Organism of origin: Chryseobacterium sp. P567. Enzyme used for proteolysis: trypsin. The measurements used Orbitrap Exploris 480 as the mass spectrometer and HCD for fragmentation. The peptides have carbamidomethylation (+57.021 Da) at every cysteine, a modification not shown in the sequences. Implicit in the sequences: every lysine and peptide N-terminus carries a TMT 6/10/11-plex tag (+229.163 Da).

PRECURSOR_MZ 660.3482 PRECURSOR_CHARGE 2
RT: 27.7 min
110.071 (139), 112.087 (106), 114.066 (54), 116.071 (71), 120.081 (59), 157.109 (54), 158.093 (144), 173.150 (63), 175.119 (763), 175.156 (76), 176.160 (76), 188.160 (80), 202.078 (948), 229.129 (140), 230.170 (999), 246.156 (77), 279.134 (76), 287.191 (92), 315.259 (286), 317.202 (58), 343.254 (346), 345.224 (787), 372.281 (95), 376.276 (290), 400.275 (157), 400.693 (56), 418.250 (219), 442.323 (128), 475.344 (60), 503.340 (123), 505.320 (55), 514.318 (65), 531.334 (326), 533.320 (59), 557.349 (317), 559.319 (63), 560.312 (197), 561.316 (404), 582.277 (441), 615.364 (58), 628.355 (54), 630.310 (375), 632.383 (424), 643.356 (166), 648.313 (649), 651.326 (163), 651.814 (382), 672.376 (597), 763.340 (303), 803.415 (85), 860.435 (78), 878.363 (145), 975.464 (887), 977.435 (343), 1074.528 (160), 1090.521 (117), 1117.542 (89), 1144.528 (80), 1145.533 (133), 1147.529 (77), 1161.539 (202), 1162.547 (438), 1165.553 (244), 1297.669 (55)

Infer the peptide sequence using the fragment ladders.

Neutral mass 1318.682 Da (precursor m/z 660.3482, 2+).

Here is the y series, read from the C-terminus and starting from water plus a proton (19.018):
y1 175.119: +156.101 = R
y2 246.156: +71.037 = A
y3 345.224: +99.068 = V
y? 648.313: +303.089 = a gap of unknown composition
y? 763.340: +115.027 = D
y? 878.363: +115.023 = D
y? 977.435: +99.072 = V
Intact peptide (MH+) less the final y ion: 342.25 = L/I with the terminal +229.16

b series (read from the N-terminus; start 1.007, a proton):
b1 343.254: +342.247 = L/I with the terminal +229.16
b2 442.323: +99.069 = V
b3 557.349: +115.026 = D
b4 672.376: +115.027 = D
b5 803.415: +131.039 = M
b6 860.435: +57.020 = G
b7 975.464: +115.029 = D
b8 1074.528: +99.064 = V
MH+ minus water minus the last b ion: 227.15 = a mass that would fit A + R

For the matched peptide, IVDDMGDVAR, the calculated mass is 1318.675 Da. The mass differences alone cannot distinguish L from I.

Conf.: 0.90
Annotation: whole tag at 230.170; b7 at 975.464; y3 at 345.224; y1 at 175.119; y6 at 648.313; b4 at 672.376; b1 at 343.254; y9 at 977.435; b3 at 557.349; y7 at 763.340; a1 at 315.259; b8 at 1074.528; y8 at 878.363; y1-NH3 at 158.093; y2-NH3 at 229.129; b2 at 442.323; Imm-R-NH3 at 112.087; b5 at 803.415; b6 at 860.435; y2 at 246.156; y1-H2O at 157.109